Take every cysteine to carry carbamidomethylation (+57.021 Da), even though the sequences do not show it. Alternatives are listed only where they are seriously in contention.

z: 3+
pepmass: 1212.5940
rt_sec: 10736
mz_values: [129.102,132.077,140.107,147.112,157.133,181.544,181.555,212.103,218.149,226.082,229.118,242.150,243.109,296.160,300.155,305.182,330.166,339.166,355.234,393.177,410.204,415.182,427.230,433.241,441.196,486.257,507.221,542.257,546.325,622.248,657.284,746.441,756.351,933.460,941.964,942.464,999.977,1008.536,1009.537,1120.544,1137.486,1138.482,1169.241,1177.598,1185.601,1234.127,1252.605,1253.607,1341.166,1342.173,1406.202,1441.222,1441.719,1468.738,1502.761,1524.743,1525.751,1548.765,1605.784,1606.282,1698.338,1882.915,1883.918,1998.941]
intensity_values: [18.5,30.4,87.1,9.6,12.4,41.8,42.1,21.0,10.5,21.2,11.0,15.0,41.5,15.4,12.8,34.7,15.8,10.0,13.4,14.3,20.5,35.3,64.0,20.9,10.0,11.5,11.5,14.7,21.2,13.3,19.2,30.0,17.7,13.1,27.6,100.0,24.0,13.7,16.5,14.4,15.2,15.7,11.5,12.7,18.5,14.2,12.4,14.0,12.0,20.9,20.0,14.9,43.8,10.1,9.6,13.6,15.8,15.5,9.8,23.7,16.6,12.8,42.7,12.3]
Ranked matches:
* NQK[+56.0262]DDVAQTDLLQIDPNFGSKEDFDSLLQSAK | 90%
PTMs: propionylation on K3; Monoisotopic mass: 3634.7639 Da; Backbone bonds with an ion: 17 of 31; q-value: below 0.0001; Protein: Amino acid transporter heavy chain SLC3A2 (SLC3A2, P08195); Taxon: Homo sapiens; Residues the ladder does not order: N1-Q2, A7-Q8, T9-Q13, I14-D15, P16-F18, G19-K21, E22-D23, F24-D25, S26-L27
Annotated peaks: y1 (147.112), y2 (218.149), y3 (305.182), y4 (433.241), y5 (546.325), y7 (746.441), y9 (1008.536), y11 (1252.605), y14 (1524.743), y17 (1882.915), y17++ (941.964), y24++ (1341.166), b2 (243.109), b3 (427.230), b4 (542.257), b5 (657.284), b6 (756.351), b13 (1525.751), y1-H2O (129.102), b2-NH3 (226.082), b3-NH3 (410.204), internal TDL (330.166), internal LLQ (355.234), internal K[+56.0262]DD (415.182), y9 13C (1009.537), y11 13C (1253.607)

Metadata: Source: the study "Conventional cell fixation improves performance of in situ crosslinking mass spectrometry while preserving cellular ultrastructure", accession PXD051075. Organisms in this study: Escherichia coli and Homo sapiens. Experimental condition: strain: A549; material: cells; treatment: 4% formaldehyde fixation; dose: 1 mM labeling reagent; time: 30 min labeling; medium: Ham's F-12K with 10% FBS. Proteolytic enzyme: trypsin. Mass spectrometer Orbitrap Eclipse, fragmentation HCD.